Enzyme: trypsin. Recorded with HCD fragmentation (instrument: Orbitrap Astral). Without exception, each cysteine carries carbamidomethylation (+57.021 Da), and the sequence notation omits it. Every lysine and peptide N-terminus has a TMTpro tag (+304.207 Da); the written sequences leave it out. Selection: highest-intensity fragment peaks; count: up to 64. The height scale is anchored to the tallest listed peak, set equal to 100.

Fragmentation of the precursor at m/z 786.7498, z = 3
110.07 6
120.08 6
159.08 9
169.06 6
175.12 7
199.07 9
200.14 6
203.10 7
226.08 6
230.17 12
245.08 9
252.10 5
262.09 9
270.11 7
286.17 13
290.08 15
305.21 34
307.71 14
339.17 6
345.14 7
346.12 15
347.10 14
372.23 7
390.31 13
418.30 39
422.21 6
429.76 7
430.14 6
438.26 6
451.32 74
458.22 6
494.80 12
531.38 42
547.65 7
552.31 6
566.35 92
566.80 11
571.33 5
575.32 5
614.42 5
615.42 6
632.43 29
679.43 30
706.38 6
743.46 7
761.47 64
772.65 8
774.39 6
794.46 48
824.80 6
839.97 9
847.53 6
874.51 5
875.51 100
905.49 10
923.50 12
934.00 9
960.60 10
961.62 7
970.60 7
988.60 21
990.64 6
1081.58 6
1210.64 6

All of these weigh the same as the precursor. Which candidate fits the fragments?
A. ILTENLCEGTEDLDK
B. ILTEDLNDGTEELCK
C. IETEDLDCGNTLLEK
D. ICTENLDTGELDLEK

Choice A, ILTENLCEGTEDLDK. The number of matched b and y ions is 11 for A, 5 for B, 2 for C and 2 for D.

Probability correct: 99%
Annotated peaks: int(GT) 159.08; int(ED) 245.08; int(CE-CO) 262.09; int(CE) 290.08; cleaved tag 305.21; int(TEN) 345.14; int(TED) 346.12; int(CEG) 347.10; a1 390.31; b1 418.30; y1 451.32; int(LTEN) 458.22; b2 531.38; y2 566.35; b3-H2O 614.42; b3 632.43; y3 679.43; b4-H2O 743.46; b4 761.47; y4 794.46; b5 875.51; y5-H2O 905.49; y5 923.50; a6 960.60; b6 988.60